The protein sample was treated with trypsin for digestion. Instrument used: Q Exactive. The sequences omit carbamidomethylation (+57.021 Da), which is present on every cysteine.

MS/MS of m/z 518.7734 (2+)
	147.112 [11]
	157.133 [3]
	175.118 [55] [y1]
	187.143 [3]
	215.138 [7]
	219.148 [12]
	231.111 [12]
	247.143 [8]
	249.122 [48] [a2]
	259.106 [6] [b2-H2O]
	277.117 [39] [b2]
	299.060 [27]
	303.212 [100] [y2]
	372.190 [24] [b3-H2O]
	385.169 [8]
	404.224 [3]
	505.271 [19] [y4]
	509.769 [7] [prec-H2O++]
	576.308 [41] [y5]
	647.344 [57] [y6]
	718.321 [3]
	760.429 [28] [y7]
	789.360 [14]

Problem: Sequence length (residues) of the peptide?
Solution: 9 residues long.

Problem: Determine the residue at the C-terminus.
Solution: Arginine (R).

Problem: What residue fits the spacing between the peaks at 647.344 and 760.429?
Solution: Here the gap is 113.085, a match for leucine or isoleucine (L/I) with its residue mass of 113.084.

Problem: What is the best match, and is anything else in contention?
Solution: EFLAASDKR 99%

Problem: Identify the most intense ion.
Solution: For m/z 303.212, the assignment is y2: the last 2 residues (KR), charge 1+.

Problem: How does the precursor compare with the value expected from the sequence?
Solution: Calc. m/z 518.7747, error -2.6 ppm.

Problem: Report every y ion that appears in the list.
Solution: y1, y2, y4, y5, y6 and y7.